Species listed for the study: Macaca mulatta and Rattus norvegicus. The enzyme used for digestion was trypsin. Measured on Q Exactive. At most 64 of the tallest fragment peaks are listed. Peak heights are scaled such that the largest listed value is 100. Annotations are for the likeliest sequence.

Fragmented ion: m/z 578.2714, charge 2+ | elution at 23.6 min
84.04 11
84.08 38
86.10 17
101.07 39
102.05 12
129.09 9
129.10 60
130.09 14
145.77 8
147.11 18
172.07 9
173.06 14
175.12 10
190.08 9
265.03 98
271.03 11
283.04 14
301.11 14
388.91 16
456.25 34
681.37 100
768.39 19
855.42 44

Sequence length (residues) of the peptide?
11 residues in total.

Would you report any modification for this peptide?
The answer is no.

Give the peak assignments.
  175.12 y1+ +R
  456.25 y4+ +PSP
  681.37 y6+ +PQ
  768.39 y7+ +S
  855.42 y8+ +S
  173.06 b2+ +DG
  301.11 b3+ +Q
  84.04 immonium Q-NH3
  101.07 immonium Q

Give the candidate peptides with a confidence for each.
1. DGQSSPQPSPR - confident, 99%

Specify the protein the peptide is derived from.
Capping protein regulator and myosin 1 linker 1 (CARMIL1, A0A5F7ZH71, Macaca mulatta), residues 1321 to 1331; it is shared, with other genes numbering 2.

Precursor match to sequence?
That is an error of -2.9 ppm, since the calculated m/z is 578.2731.